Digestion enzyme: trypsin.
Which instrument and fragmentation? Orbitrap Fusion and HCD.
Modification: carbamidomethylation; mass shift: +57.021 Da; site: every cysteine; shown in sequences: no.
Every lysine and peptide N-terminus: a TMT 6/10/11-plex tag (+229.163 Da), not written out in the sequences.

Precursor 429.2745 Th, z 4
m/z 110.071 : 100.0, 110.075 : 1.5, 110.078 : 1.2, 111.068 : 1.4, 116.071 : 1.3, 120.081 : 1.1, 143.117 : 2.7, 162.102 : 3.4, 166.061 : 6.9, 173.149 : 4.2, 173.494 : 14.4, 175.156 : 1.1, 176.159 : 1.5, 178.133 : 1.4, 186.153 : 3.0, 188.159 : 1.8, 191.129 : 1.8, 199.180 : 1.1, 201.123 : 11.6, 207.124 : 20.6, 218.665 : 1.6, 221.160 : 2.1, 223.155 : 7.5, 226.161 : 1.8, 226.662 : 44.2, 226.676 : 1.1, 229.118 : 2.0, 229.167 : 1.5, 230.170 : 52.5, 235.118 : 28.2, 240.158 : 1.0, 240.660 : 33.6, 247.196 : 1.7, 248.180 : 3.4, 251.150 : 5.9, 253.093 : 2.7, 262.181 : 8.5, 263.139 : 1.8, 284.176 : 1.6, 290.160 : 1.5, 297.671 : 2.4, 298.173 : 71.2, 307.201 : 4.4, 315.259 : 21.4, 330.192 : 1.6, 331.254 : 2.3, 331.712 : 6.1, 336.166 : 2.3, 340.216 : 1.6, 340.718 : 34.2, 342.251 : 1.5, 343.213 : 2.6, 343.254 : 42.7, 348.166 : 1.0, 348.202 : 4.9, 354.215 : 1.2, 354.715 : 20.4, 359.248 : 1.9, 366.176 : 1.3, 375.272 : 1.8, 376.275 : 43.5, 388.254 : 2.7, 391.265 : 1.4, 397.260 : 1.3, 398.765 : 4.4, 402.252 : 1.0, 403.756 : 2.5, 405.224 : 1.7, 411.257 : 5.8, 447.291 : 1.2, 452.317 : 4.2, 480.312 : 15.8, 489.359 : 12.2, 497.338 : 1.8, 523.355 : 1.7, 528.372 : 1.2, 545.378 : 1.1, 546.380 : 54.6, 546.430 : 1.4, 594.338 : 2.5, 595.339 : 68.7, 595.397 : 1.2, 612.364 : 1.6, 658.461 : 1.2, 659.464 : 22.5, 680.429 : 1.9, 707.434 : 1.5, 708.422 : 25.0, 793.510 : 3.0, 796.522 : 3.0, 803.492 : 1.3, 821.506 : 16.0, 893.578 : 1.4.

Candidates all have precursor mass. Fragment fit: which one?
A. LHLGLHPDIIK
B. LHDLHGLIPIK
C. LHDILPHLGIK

Answer: C (LHDILPHLGIK).

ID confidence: 99%
Peak identities: {"110.071": "imm. H", "201.123": "internal-DI-28", "207.124": "internal-PH-28", "223.155": "internal-HL-28", "229.118": "internal-DI", "230.170": "cleaved tag", "235.118": "internal-PH", "240.660": "b2(2+)", "251.150": "internal-HL", "253.093": "internal-HD", "298.173": "b3(2+)", "315.259": "a1", "343.254": "b1", "348.202": "internal-LPH", "354.715": "b4(2+)", "359.248": "y1-17", "366.176": "internal-HDI", "376.275": "y1", "398.765": "y5(2+)", "402.252": "b5-18(2+)", "405.224": "internal-PHLG", "411.257": "b5(2+)", "447.291": "y6(2+)", "452.317": "a2", "480.312": "b2", "489.359": "y2", "528.372": "y3-18", "546.380": "y3", "595.339": "b3", "659.464": "y4", "680.429": "a4", "708.422": "b4", "793.510": "a5", "796.522": "y5", "803.492": "b5-18", "821.506": "b5", "893.578": "y6"}